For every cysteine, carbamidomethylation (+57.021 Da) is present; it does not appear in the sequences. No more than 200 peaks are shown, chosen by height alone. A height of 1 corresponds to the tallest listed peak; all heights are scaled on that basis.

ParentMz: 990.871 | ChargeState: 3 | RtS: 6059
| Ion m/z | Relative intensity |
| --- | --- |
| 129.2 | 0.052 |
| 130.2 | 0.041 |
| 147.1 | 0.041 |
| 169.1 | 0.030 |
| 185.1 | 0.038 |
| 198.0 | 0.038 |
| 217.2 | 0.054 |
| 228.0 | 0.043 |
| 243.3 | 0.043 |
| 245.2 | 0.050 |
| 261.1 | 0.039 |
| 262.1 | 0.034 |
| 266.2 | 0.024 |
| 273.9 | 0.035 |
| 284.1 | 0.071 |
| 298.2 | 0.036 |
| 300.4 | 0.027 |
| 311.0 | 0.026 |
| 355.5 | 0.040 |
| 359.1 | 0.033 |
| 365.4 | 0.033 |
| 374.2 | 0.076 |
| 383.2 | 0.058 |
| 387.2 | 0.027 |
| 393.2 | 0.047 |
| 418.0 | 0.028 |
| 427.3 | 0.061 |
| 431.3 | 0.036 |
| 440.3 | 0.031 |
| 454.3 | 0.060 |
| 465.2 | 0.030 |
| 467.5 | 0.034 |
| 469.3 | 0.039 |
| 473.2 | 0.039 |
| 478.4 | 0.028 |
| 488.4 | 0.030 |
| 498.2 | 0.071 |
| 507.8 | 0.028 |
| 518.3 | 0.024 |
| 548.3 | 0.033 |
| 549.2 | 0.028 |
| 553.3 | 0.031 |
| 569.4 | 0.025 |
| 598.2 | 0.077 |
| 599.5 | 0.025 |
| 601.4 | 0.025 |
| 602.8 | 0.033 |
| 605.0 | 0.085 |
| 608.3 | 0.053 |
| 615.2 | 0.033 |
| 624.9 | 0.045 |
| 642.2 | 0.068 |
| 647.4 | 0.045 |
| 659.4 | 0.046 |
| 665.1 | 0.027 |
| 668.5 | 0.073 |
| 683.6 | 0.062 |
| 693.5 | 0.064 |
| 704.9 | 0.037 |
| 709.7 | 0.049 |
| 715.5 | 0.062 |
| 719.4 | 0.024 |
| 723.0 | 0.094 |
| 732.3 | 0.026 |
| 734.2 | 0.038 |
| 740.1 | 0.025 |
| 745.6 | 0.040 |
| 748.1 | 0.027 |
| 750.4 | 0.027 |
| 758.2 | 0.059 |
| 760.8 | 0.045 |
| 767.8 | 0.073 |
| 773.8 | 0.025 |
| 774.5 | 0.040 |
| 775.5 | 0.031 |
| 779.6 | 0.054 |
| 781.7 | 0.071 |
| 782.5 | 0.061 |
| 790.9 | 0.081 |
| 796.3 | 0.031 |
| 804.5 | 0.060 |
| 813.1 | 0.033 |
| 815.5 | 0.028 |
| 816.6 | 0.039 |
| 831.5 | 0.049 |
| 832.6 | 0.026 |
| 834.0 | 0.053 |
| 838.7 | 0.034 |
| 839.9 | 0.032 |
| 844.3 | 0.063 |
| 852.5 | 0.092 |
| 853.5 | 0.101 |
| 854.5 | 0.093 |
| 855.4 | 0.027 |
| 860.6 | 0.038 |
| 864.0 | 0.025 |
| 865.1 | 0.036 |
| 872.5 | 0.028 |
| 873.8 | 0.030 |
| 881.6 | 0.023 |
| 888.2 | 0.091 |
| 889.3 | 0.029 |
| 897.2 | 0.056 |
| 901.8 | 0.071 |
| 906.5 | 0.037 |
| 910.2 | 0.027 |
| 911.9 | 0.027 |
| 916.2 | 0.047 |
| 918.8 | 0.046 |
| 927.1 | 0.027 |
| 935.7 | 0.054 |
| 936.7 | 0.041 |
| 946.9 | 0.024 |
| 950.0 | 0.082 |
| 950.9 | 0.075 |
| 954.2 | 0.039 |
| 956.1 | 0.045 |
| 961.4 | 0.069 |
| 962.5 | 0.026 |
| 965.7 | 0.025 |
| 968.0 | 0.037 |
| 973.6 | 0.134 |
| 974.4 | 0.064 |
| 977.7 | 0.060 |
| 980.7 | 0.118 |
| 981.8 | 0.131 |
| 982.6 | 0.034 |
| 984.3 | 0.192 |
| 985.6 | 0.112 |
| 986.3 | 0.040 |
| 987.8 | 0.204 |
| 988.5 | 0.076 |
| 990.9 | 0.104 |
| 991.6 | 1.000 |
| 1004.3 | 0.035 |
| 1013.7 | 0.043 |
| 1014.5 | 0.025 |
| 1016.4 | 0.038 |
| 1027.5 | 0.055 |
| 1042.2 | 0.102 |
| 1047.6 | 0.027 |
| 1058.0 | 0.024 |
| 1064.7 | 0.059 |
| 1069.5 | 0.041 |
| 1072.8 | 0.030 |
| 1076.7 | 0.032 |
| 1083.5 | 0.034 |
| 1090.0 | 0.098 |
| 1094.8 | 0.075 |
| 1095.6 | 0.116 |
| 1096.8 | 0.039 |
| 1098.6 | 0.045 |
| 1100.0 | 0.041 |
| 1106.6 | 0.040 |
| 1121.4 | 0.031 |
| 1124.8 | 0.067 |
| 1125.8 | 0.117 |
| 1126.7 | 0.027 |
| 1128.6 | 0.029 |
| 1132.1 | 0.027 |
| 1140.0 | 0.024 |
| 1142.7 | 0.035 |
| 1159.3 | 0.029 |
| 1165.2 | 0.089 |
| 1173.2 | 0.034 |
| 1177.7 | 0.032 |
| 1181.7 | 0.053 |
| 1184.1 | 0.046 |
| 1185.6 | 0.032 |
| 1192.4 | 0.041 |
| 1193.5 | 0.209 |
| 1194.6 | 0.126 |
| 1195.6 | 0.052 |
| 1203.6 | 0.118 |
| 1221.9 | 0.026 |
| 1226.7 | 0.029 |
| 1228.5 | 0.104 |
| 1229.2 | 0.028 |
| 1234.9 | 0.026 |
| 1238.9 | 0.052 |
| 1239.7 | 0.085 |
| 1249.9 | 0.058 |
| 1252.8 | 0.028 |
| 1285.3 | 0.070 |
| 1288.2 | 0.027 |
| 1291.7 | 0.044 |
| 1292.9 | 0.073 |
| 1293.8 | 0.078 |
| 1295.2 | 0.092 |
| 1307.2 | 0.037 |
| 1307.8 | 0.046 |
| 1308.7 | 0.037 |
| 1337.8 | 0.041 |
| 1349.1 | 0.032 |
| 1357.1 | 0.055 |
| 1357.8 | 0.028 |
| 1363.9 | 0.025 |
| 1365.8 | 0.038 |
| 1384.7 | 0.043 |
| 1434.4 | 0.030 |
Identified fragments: y(1) +K 147.1; y(4) +EVI 488.4; y(5) +L 601.4; y(6) +N 715.5; y(8) +EH 981.8; y(9) +I 1094.8; y(11) +VV 1292.9; y(16)³⁺ 598.2; y(17)²⁺ +D 954.2; y(20)²⁺ +ELV 1124.8; y(22)²⁺ +LH 1249.9; y(24)²⁺ +EV 1363.9; b(2) +LM 245.2; b(3) +E 374.2; b(4) +V 473.2; b(9) 1064.7; b(13)²⁺ 740.1; b(20)²⁺ 1128.6; b(21)²⁺ +N 1185.6; a(2) 217.2; y(7) or b(7) 852.5; y(21)²⁺ or y(10) 1193.5; y(8) isotope 982.6
Top candidate: LMEVLHELVDQGNTVVVIEHNLEVIK (firm, 99%)
PTMs: none
Formula: C132H220N34O41S
Calculated monoisotopic mass: 2969.5896 Da
Cleavages seen: 14 of 25
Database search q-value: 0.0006
Species: Methylorubrum extorquens
Neutral mass: 2969.591 Da
Order not fixed by the main ion series: L1-M2, L5-H6, E7-V9, Q11-N13, T14-V15, E19-H20, E23-I25

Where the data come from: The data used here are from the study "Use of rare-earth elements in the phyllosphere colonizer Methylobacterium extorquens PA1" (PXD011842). The origin of the sample is Methylorubrum extorquens PA1. Recorded for this sample: strain: PA1; material: bacterial cells. For digestion, trypsin was used. Which instrument and fragmentation? Orbitrap Fusion and HCD. The fragment scans are low resolution (about ±0.5 m/z).